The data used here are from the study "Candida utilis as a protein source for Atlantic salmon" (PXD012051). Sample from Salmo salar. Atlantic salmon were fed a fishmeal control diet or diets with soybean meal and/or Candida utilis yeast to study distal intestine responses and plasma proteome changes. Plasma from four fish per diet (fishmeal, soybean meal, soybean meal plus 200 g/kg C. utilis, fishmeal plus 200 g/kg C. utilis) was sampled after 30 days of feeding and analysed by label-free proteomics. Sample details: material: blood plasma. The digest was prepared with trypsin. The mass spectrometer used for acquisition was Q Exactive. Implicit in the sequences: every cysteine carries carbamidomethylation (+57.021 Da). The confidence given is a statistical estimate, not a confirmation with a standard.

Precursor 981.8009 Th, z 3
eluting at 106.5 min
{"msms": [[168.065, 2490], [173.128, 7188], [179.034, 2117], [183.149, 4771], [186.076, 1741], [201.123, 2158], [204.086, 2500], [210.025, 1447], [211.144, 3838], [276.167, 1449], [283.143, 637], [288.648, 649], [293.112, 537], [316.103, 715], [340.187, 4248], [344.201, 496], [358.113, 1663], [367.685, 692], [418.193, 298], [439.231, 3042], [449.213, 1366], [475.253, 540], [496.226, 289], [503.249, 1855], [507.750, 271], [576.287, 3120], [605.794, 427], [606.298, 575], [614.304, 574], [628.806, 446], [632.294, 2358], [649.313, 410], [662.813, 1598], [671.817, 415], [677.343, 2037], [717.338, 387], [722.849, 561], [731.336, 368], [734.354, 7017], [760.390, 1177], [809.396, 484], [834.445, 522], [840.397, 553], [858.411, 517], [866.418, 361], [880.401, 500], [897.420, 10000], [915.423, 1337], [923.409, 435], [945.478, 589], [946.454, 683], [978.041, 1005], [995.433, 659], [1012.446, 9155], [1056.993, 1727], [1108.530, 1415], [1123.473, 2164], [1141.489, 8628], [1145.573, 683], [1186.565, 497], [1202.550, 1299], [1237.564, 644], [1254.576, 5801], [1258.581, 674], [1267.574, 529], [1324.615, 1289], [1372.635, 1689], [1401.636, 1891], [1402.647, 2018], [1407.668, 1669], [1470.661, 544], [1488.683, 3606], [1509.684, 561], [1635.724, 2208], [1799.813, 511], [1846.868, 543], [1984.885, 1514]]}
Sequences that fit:
1) SLPLEYEKGQYFSFLEDYGTHYTR | 0.99
Calculated monoisotopic mass: 2942.3763 Da
Bonds covered: 15 of 23
Source protein: Complement component C9 (c9, A0A1S3LT49)
Residues: 323-346
Species: Salmo salar
Observed mass: 2942.381 Da
Residues the ladder does not order: S1-L2, P3-E5, Y6-Q10, T23-R24
Explained peaks: {"a2": 173.13, "internal LP-CO": 183.15, "b2": 201.12, "internal LP": 211.14, "y2": 276.17, "y4(2+)": 288.65, "internal EY": 293.11, "internal PLE": 340.19, "y6(2+)": 367.69, "y3": 439.23, "y7(2+)": 449.21, "internal PLEY": 503.25, "y4": 576.29, "internal PLEYE": 632.29, "y5": 677.34, "y6-NH3": 717.34, "y6": 734.35, "internal PLEYEK": 760.39, "y7-NH3": 880.40, "y7": 897.42, "y8-NH3": 995.43, "y8": 1012.45, "y9-H2O": 1123.47, "y9": 1141.49, "b10": 1145.57, "y19(2+)": 1202.55, "y10-NH3": 1237.56, "y10": 1254.58, "y11": 1401.64, "y11 iso1": 1402.65, "y12-H2O": 1470.66, "y12": 1488.68, "y13": 1635.72}